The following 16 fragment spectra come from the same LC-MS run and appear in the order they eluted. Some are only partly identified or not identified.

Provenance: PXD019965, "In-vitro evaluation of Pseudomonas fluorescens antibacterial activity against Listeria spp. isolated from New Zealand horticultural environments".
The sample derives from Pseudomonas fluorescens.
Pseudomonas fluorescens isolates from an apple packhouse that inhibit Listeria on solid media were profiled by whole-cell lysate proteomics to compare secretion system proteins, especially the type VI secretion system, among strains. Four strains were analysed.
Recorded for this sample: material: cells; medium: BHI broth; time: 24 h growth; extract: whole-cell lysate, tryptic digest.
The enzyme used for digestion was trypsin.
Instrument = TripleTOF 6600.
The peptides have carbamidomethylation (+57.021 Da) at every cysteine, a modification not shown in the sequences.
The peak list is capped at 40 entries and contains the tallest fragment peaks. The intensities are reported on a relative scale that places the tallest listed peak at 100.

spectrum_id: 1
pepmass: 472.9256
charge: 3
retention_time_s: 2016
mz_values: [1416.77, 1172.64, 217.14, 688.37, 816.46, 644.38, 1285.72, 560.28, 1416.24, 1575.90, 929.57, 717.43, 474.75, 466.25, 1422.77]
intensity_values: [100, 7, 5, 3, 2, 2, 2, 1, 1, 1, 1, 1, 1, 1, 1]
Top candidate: MINEIKKDAQAR, 0.90
Annotated peaks:
217.14: a2
560.28: y5
688.37: y6
816.46: y7
1172.64: y10
1285.72: y11

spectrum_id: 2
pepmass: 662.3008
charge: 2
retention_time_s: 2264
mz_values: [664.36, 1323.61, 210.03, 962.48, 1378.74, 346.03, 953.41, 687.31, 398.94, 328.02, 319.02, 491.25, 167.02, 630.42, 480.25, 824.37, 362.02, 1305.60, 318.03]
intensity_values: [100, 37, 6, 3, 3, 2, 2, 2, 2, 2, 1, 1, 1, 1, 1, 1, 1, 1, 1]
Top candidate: ELQEHYGEYR, 0.90
Annotated peaks:
687.31: y5
824.37: y6
953.41: y7

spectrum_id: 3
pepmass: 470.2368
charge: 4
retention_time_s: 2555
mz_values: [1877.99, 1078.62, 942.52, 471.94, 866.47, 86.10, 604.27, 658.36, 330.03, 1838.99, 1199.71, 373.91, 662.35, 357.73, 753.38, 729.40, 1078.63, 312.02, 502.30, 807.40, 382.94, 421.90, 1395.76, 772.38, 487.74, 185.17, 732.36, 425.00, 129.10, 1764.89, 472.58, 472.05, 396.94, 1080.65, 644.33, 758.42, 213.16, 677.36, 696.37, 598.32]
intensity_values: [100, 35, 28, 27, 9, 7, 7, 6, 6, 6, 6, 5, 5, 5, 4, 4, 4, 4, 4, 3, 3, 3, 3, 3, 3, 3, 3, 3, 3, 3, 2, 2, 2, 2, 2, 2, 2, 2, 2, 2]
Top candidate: LDKSFALENQKDENAR, 0.90
Annotated peaks:
86.10: imm. L/I
487.74: y8++
604.27: y5
644.33: b6-H2O
662.35: b6
732.36: y6
758.42: b7-NH3

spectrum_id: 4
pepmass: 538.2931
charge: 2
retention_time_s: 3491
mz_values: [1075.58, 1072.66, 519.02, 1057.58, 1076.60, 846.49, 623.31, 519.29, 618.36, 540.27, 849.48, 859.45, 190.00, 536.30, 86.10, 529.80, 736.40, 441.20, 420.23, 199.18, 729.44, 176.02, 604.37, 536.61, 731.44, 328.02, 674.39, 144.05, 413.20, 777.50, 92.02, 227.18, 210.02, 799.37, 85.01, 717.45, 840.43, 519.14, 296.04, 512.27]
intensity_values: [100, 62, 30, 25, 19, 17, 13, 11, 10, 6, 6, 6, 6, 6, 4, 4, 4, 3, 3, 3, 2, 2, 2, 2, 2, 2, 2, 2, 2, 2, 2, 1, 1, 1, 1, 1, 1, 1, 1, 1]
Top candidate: QTDLVVAMAK, 0.99
Annotated peaks:
86.10: imm. L/I
420.23: y4
441.20: b4-NH3
519.29: y5
540.27: b5-NH3
618.36: y6
731.44: y7
840.43: b8-H2O
1075.58: precursor

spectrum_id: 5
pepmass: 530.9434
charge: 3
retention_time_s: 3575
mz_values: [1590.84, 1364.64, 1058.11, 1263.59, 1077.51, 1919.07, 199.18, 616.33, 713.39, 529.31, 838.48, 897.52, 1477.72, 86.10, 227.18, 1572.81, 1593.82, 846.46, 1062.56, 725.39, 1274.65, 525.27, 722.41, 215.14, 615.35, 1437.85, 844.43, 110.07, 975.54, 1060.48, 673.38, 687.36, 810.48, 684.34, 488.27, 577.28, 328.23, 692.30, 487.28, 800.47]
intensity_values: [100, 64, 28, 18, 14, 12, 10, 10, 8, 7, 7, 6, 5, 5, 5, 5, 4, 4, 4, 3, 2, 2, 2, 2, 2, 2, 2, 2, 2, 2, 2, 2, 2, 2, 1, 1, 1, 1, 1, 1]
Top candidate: LITWGATRDEAMAR, 0.90
Annotated peaks:
86.10: imm. L/I
199.18: a2
227.18: b2
328.23: b3
577.28: y5
692.30: y6
725.39: b7-H2O
1060.48: y10-NH3
1077.51: y10
1263.59: y11
1364.64: y12
1477.72: y13

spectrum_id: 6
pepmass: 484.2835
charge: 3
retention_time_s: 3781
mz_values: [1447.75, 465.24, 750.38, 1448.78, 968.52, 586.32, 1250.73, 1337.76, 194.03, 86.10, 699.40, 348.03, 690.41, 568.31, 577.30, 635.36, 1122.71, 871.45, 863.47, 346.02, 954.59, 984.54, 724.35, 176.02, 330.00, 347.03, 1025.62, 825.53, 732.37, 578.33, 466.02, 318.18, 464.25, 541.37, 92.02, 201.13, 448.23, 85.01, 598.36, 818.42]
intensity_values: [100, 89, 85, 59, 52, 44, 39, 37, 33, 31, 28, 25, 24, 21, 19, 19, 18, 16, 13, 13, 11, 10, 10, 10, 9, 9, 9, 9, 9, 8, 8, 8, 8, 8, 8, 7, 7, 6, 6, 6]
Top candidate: LSAGPAEALRLPAGK, 0.90
Annotated peaks:
86.10: imm. L/I
201.13: b2
825.53: y8
954.59: y9
1025.62: y10
1250.73: y13
1337.76: y14

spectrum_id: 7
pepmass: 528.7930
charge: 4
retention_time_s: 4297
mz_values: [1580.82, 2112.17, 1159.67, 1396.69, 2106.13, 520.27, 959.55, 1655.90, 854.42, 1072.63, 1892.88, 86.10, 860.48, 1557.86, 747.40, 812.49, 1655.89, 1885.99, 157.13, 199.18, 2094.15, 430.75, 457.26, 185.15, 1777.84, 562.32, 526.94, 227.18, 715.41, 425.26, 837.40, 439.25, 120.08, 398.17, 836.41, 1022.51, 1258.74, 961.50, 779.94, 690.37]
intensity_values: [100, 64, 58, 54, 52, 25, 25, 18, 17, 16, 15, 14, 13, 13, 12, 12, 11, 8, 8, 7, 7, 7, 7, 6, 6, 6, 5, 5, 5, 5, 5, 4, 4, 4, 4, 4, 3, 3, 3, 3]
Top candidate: LLTEPEGNVSIVLGQHHIR, 0.90 / LLTEPDGQVSIVLGQHHIR, 0.05
More than one peptide fits the precursor and some of the fragments.
Annotated peaks, taking the likeliest candidate:
86.10: imm. L/I
199.18: a2
227.18: b2
425.26: y3
430.75: y7++
439.25: b4-H2O
457.26: b4
562.32: y4
690.37: y5
715.41: y13++
747.40: y6
779.94: y14++
836.41: b8-H2O
837.40: b8-NH3
854.42: b8
860.48: y7
959.55: y8
1022.51: b10-H2O
1072.63: y9
1159.67: y10
1258.74: y11
1655.89: y15
1885.99: y17

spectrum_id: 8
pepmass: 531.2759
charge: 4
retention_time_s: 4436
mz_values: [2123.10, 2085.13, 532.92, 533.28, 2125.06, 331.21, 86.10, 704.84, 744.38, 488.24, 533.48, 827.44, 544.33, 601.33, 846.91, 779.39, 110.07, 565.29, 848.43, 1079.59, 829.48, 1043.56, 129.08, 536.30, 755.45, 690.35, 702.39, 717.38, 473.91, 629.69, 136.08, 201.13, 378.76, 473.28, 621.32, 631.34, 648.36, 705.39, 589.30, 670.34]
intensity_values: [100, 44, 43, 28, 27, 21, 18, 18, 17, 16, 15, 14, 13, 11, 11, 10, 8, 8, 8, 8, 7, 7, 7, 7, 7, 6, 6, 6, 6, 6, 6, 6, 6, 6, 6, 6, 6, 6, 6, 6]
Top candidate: LGECGIYLHHIDLGGGVGVR, 0.90
Annotated peaks:
86.10: imm. L/I
110.07: imm. H
129.08: y2-NH3++
331.21: y3
544.33: y6
601.33: y7
670.34: y19+++
704.84: b12++
846.91: b16++
1079.59: y11

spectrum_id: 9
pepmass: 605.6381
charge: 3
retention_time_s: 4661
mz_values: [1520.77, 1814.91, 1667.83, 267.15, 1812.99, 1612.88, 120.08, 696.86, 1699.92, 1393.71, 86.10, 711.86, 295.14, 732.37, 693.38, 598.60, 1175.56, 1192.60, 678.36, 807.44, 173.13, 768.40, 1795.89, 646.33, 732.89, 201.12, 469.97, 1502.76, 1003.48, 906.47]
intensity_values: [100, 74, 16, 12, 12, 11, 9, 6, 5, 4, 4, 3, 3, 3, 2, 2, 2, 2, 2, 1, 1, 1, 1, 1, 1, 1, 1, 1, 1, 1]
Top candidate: FFGATVTAMRDVCIAR, 0.90
Annotated peaks:
86.10: imm. L/I
120.08: imm. F
201.12: int(TV)
267.15: a2
295.14: b2
646.33: y11++
696.86: y12++
732.37: y13++
1003.48: y8-NH3
1175.56: y10-NH3
1502.76: y14-H2O
1520.77: y14
1667.83: y15
1814.91: precursor

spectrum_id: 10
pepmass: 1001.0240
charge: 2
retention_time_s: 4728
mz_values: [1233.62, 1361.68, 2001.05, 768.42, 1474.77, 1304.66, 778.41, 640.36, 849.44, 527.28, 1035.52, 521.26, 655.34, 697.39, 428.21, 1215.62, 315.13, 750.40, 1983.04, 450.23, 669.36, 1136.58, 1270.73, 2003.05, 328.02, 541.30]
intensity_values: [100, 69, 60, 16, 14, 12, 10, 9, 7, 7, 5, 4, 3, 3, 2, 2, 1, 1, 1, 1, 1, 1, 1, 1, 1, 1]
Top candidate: IVADQIGAPTWAGSIASSTR, 0.99
Annotated peaks:
315.13: int(ADQ)
428.21: int(ADQI)
450.23: y4
521.26: y5
527.28: b5
640.36: b6
697.39: b7
768.42: b8
778.41: y8
849.44: y9
1035.52: y10
1136.58: y11
1215.62: y12-H2O
1233.62: y12
1304.66: y13
1361.68: y14
1474.77: y15
2001.05: precursor

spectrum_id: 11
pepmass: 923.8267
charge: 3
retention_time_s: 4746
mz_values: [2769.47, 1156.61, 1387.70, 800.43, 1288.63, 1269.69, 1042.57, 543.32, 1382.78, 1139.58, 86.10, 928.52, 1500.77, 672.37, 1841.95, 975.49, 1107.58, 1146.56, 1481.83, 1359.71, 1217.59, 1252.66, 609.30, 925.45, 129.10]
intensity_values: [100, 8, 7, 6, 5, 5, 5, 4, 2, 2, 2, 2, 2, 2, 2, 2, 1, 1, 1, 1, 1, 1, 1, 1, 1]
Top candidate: ADGSIIRFDGNAAVLLNNKQEPIGTR, 0.90
Annotated peaks:
86.10: imm. L/I
543.32: y5
609.30: b12++
672.37: y6
800.43: y7
928.52: y8
975.49: b9
1042.57: y9
1139.58: y10-NH3
1146.56: b11
1156.61: y10
1217.59: b12
1252.66: y11-NH3
1269.69: y11
1288.63: b13
1382.78: y12
1387.70: b14
1481.83: y13
1500.77: b15
1841.95: b18
2769.47: precursor

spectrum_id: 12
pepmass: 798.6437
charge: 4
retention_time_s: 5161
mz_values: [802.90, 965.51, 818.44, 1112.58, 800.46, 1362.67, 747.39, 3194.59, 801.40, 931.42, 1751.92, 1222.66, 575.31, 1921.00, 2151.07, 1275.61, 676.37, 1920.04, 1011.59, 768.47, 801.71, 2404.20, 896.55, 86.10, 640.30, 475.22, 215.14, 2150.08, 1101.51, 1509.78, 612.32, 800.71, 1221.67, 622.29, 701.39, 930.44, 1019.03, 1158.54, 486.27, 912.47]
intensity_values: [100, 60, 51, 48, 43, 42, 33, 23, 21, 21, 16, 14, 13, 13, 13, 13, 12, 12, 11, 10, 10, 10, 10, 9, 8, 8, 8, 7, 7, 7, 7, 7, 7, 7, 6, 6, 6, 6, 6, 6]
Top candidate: WTVVEEADLDDPAIETWPSKVAETHPGAK, 0.60
Annotated peaks:
86.10: imm. L/I
486.27: b4
930.44: b8
1158.54: b10
1221.67: y12

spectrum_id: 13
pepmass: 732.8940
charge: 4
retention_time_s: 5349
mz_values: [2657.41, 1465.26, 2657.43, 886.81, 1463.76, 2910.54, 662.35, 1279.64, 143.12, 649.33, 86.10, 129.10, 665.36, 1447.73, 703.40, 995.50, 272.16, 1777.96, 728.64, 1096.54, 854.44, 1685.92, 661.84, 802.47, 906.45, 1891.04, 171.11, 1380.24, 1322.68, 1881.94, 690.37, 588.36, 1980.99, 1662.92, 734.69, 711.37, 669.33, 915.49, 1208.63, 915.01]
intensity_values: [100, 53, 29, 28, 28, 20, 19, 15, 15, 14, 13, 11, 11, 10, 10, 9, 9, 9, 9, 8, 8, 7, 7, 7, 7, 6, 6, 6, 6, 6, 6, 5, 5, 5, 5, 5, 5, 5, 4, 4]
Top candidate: GLTPEQGQQVLDLKVPGVYGIEEFRR, 0.85
Annotated peaks:
86.10: imm. L/I
143.12: a2
171.11: b2
272.16: b3
661.84: y11++
690.37: y24++++
711.37: y12++
728.64: precursor-NH3++++
1208.63: y10-NH3
1322.68: y11
1662.92: y14
1685.92: b16-H2O
1777.96: y15
1891.04: y16
2657.41: y23

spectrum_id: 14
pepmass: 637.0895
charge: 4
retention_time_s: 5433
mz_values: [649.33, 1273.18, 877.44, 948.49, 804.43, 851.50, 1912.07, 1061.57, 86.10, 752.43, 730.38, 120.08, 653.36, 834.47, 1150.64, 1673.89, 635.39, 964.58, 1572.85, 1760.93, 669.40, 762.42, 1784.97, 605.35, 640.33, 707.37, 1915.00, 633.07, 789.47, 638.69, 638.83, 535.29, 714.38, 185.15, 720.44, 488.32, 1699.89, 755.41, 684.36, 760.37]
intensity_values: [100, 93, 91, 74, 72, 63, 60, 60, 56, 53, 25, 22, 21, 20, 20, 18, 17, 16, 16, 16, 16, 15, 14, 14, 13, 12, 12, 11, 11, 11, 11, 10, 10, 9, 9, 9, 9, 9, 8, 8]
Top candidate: TGLIAGSGGASTLNQMEALDILREK, 0.90
Annotated peaks:
86.10: imm. L/I
649.33: y18+++
714.38: b9
730.38: y12++
1273.18: precursor++
1572.85: y13
1673.89: y14
1760.93: y15

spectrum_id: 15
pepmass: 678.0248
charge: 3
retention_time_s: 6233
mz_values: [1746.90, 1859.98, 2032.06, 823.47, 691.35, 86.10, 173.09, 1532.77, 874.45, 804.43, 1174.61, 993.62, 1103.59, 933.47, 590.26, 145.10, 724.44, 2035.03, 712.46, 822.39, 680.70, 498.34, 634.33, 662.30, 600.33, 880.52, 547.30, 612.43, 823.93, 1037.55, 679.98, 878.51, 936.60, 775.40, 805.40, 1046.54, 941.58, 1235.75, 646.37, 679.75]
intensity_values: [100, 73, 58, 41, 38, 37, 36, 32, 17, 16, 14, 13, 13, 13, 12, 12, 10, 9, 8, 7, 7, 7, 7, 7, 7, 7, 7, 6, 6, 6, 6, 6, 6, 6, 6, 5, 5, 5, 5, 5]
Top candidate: TAITITDAAHDYLADLLSK, 0.90
Annotated peaks:
86.10: imm. L/I
145.10: a2
173.09: b2
646.37: y6
1037.55: y9
1174.61: y10
1532.77: y14
1746.90: y16
1859.98: y17
2032.06: precursor

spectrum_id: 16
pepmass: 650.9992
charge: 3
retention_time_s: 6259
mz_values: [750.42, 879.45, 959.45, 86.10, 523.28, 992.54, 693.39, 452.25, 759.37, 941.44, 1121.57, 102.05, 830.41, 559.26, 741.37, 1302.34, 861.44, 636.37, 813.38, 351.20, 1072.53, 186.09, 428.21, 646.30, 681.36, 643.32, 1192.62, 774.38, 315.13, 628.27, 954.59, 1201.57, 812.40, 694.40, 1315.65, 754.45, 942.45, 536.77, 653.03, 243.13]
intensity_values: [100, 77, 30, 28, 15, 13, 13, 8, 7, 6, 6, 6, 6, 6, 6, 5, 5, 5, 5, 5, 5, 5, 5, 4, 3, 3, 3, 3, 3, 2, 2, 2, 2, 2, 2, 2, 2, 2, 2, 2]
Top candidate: NAELMSLAEIEGGIATFGK, 0.99
Annotated peaks:
86.10: imm. L/I
102.05: imm. E
186.09: b2
243.13: int(EL)
315.13: b3
351.20: y3
428.21: b4
452.25: y4
523.28: y5
559.26: b5
628.27: b6-H2O
636.37: y6
646.30: b6
693.39: y7
741.37: b7-H2O
750.42: y8
759.37: b7
812.40: b8-H2O
813.38: b8-NH3
830.41: b8
861.44: y9-H2O
879.45: y9
941.44: b9-H2O
959.45: b9
992.54: y10
1072.53: b10
1121.57: y11
1192.62: y12
1201.57: b11